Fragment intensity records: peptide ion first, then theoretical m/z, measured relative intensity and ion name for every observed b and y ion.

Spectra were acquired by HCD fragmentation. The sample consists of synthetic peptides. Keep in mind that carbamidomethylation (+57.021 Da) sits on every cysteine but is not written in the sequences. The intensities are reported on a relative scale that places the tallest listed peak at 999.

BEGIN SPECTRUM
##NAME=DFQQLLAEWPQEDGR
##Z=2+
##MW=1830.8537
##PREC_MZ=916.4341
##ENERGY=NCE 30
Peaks
[175.119, 10] (y1)
[232.140, 190] (y2)
[263.103, 120] (b2)
[347.167, 90] (y3)
[391.161, 190] (b3)
[476.210, 40] (y4)
[519.220, 310] (b4)
[632.304, 370] (b5)
[701.321, 959] (y6)
[745.388, 140] (b6)
[816.425, 100] (b7)
[887.401, 769] (y7)
[945.468, 100] (b8)
[1016.443, 500] (y8)
[1087.480, 999] (y9)
[1131.547, 40] (b9)
[1200.564, 759] (y10)
[1313.648, 250] (y11)
[1441.707, 100] (y12)
END SPECTRUM

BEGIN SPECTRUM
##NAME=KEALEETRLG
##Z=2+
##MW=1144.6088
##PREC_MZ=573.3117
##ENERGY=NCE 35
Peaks
[189.123, 44] (y2)
[258.145, 266] (b2)
[329.182, 178] (b3)
[345.224, 67] (y3)
[442.266, 89] (b4)
[446.272, 488] (y4)
[479.254, 89] (b8^2)
[571.309, 22] (b5)
[575.315, 311] (y5)
[700.351, 67] (b6)
[704.357, 466] (y6)
[817.441, 355] (y7)
[888.479, 999] (y8)
[1017.521, 622] (y9)
END SPECTRUM

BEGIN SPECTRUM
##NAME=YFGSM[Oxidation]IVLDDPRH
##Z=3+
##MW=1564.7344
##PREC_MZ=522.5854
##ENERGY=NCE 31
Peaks
[156.077, 200] (y1)
[205.119, 90] (y3^2)
[262.632, 10] (y4^2)
[311.139, 80] (b2)
[312.178, 20] (y2)
[320.146, 10] (y5^2)
[368.160, 20] (b3)
[376.688, 40] (y6^2)
[409.231, 999] (y3)
[426.222, 20] (y7^2)
[455.193, 10] (b4)
[524.258, 100] (y4)
[556.282, 30] (y9^2)
[599.798, 20] (y10^2)
[602.228, 90] (b5)
[628.309, 110] (y11^2)
[639.284, 160] (y5)
[701.843, 50] (y12^2)
[715.312, 90] (b6)
[752.369, 360] (y6)
[814.380, 20] (b7)
[851.437, 170] (y7)
[964.521, 50] (y8)
END SPECTRUM

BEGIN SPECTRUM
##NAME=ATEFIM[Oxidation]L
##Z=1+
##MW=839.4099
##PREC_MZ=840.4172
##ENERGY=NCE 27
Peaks
[173.092, 70] (b2)
[279.137, 809] (y2)
[302.135, 190] (b3)
[392.221, 729] (y3)
[449.203, 999] (b4)
[539.290, 330] (y4)
[562.287, 949] (b5)
[668.332, 110] (y5)
[709.323, 509] (b6)
END SPECTRUM

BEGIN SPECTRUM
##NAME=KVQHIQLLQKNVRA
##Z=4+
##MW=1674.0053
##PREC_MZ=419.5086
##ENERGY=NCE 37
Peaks
[228.171, 36] (b2)
[246.156, 131] (y2)
[294.185, 36] (y5^2)
[303.690, 59] (b5^2)
[345.224, 464] (y3)
[367.719, 333] (b6^2)
[414.756, 59] (y7^2)
[424.261, 59] (b7^2)
[440.602, 24] (y11^3)
[459.267, 999] (y4)
[471.298, 36] (y8^2)
[493.288, 226] (b4)
[587.362, 476] (y5)
[606.372, 119] (b5)
[660.399, 36] (y11^2)
[715.421, 309] (y6)
[734.431, 107] (b6)
[828.505, 167] (y7)
[847.515, 59] (b7)
[941.589, 48] (y8)
[1069.648, 83] (y9)
END SPECTRUM

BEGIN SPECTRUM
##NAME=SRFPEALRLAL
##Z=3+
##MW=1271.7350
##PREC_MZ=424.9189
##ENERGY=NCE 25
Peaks
[132.102, 240] (y1)
[196.108, 20] (b3^2)
[203.139, 50] (y2)
[244.140, 110] (b2)
[244.634, 60] (b4^2)
[293.208, 20] (y5^2)
[309.156, 150] (b5^2)
[328.726, 30] (y6^2)
[344.674, 60] (b6^2)
[391.209, 789] (b3)
[401.216, 10] (b7^2)
[441.774, 30] (y8^2)
[472.324, 240] (y4)
[479.267, 280] (b8^2)
[515.308, 10] (y9^2)
[535.809, 290] (b9^2)
[571.327, 999] (b10^2)
[585.408, 480] (y5)
[617.304, 340] (b5)
[656.445, 729] (y6)
[688.341, 160] (b6)
[785.488, 100] (y7)
END SPECTRUM

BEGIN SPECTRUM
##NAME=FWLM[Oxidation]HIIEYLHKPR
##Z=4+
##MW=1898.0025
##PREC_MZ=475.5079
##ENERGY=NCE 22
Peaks
[269.166, 23] (y4^2)
[334.155, 116] (b2)
[422.712, 23] (b6^2)
[471.761, 46] (y7^2)
[484.931, 70] (y11^3)
[522.626, 999] (y12^3)
[528.303, 163] (y8^2)
[537.326, 23] (y4)
[584.652, 465] (y13^3)
[584.846, 46] (y9^2)
[653.375, 93] (y10^2)
[731.333, 23] (b5)
END SPECTRUM

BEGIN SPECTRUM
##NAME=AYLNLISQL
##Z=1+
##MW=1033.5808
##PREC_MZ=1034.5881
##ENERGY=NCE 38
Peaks
[235.108, 999] (b2)
[260.160, 30] (y2)
[347.193, 40] (y3)
[348.192, 559] (b3)
[462.235, 380] (b4)
[575.319, 330] (b5)
END SPECTRUM

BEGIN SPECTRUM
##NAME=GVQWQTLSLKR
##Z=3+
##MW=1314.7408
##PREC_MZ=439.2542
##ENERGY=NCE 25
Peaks
[157.097, 553] (b2)
[175.119, 107] (y1)
[252.169, 89] (y4^2)
[285.156, 196] (b3)
[303.214, 54] (y2)
[308.711, 54] (y5^2)
[359.235, 250] (y6^2)
[416.298, 54] (y3)
[423.264, 250] (y7^2)
[503.330, 285] (y4)
[516.303, 999] (y8^2)
[571.322, 910] (b10^2)
[580.333, 839] (y9^2)
[616.414, 107] (y5)
[717.462, 268] (y6)
[845.520, 143] (y7)
END SPECTRUM

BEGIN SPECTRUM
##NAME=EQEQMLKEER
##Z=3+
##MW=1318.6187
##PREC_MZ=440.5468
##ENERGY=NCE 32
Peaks
[175.119, 350] (y1)
[258.108, 240] (b2)
[281.153, 230] (y4^2)
[304.162, 589] (y2)
[337.695, 310] (y5^2)
[403.215, 390] (y6^2)
[433.204, 859] (y3)
[467.245, 160] (y7^2)
[531.766, 230] (y8^2)
[561.299, 999] (y4)
[674.383, 579] (y5)
[805.424, 350] (y6)
[933.482, 50] (y7)
END SPECTRUM

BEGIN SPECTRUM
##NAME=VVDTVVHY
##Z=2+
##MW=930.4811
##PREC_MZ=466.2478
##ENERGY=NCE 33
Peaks
[182.081, 50] (y1)
[199.144, 180] (b2)
[314.171, 30] (b3)
[319.140, 999] (y2)
[415.219, 110] (b4)
[418.208, 210] (y3)
[514.287, 10] (b5)
[517.277, 40] (y4)
[618.325, 90] (y5)
[733.352, 370] (y6)
[832.420, 100] (y7)
END SPECTRUM

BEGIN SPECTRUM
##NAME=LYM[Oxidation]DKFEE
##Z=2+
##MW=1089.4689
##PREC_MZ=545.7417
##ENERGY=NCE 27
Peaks
[148.060, 250] (y1)
[277.103, 20] (y2)
[277.155, 290] (b2)
[407.668, 40] (y6^2)
[424.190, 60] (b3)
[472.215, 70] (b7^2)
[489.200, 340] (y7^2)
[539.217, 20] (b4)
[552.266, 60] (y4)
[667.293, 320] (y5)
[814.329, 999] (y6)
[943.423, 200] (b7)
[977.392, 340] (y7)
END SPECTRUM

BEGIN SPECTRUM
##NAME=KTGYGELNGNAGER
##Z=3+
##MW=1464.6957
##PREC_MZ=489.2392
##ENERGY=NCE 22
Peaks
[175.119, 60] (y1)
[216.614, 70] (y4^2)
[230.150, 40] (b2)
[273.635, 50] (y5^2)
[287.171, 20] (b3)
[302.146, 60] (y6^2)
[304.162, 70] (y2)
[318.653, 60] (b6^2)
[359.167, 150] (y7^2)
[361.183, 709] (y3)
[375.195, 70] (b7^2)
[415.709, 80] (y8^2)
[432.220, 689] (y4)
[450.235, 110] (b4)
[460.727, 80] (b9^2)
[480.231, 20] (y9^2)
[507.256, 100] (b5)
[508.741, 60] (y10^2)
[517.749, 60] (b10^2)
[546.263, 230] (y5)
[553.267, 100] (b11^2)
[603.284, 609] (y6)
[636.299, 999] (b6)
[669.308, 20] (y13^2)
[717.327, 410] (y7)
[749.383, 360] (b7)
[830.411, 40] (y8)
[863.426, 100] (b8)
[920.447, 70] (b9)
[1034.490, 30] (b10)
END SPECTRUM

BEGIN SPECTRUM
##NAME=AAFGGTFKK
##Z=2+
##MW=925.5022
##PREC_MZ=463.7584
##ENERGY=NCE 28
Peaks
[143.081, 270] (b2)
[147.113, 80] (y1)
[275.208, 50] (y2)
[290.150, 40] (b3)
[319.187, 30] (y6^2)
[347.171, 10] (b4)
[392.721, 999] (y7^2)
[422.276, 30] (y3)
[428.240, 280] (y8^2)
[523.324, 20] (y4)
[580.345, 140] (y5)
[637.367, 669] (y6)
[784.435, 519] (y7)
[855.472, 50] (y8)
END SPECTRUM